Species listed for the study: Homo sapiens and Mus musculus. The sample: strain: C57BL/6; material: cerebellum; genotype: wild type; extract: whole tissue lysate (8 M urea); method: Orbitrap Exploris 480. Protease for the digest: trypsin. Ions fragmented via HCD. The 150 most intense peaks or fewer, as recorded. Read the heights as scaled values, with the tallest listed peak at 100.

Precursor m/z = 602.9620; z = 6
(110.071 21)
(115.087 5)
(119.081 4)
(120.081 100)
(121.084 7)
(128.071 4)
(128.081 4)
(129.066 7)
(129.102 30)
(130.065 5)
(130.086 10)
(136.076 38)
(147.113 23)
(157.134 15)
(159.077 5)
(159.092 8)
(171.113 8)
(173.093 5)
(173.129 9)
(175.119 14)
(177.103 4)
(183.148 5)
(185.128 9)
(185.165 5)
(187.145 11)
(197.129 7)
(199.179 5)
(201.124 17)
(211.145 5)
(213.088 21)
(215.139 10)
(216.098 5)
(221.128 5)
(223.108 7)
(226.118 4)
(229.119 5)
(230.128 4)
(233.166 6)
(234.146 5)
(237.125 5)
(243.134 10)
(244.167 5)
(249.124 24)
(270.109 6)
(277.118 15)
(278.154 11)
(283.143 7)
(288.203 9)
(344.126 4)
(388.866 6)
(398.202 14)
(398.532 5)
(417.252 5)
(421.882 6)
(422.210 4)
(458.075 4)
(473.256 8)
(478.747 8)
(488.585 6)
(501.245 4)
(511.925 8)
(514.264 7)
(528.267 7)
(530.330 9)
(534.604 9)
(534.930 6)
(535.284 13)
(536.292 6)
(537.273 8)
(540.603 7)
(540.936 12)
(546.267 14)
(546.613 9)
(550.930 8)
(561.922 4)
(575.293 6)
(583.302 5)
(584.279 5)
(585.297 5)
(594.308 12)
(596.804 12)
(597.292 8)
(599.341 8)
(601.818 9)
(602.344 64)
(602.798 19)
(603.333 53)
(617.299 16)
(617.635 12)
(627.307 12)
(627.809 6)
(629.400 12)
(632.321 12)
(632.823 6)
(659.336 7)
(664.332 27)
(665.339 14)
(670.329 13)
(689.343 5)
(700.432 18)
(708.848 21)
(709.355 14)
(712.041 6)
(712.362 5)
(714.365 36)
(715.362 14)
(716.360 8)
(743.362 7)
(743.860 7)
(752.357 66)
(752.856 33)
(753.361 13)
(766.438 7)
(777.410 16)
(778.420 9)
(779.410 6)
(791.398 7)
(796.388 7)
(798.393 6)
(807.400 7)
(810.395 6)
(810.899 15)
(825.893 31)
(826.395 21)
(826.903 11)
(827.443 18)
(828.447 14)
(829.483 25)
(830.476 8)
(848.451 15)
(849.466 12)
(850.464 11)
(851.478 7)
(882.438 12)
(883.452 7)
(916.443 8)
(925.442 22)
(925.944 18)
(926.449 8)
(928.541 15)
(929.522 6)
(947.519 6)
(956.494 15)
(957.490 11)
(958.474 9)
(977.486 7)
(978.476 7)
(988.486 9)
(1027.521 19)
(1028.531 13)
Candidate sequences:
1) ERSLLHGDFHALSSSPDLFSYIRHWDQNER, probability 0.90
Calculated monoisotopic mass: 3611.7294 Da
Mass error: -0.3 ppm
Matched intensity: 37%
Protein's organism: Mus musculus
Marked peaks: y(1) (175.12), y(4) (546.27), y(9)^2 (627.31), y(10)^2 (708.85), y(11)^2 (752.36), y(12)^2 (825.89), y(12)^3 (550.93), y(13)^2 (882.44), y(15)^2 (988.49), y(27)^6 (540.94), b(5) (599.34), b(9)^2 (528.27), b(10)^2 (596.80), b(10)^3 (398.20), b(11)^2 (632.32), b(11)^3 (421.88), b(13)^3 (488.59), b(15)^3 (546.61), b(17)^2 (925.44), b(17)^3 (617.30), y(11)-H2O^2 (743.36), b(15)-H2O^2 (810.40), b(15)-NH3^2 (810.90), b(17)-H2O^2 (916.44), imm. H (110.07), imm. F (120.08), imm. Y (136.08), imm. W (159.09), imm. F iso1 (121.08), b(17)^3 iso1 (617.64), y(9)^2 iso1 (627.81), b(11)^2 iso1 (632.82), y(10)^2 iso1 (709.36), y(11)-H2O^2 iso1 (743.86), y(11)^2 iso1 (752.86), y(11)^2 iso2 (753.36), y(12)^2 iso1 (826.40), y(12)^2 iso2 (826.90), b(17)^2 iso1 (925.94), b(17)^2 iso2 (926.45)
Further peaks fit a co-eluting peptide: TIRPMDIEAIEASVMK, 3+, precursor 601.98. Ions: y(1) (147.11), b(2) (215.14), y(2) (278.15), y(6) (664.33), b(6) (714.37), b(7) (827.44), b(8) (956.49), b(9) (1027.52)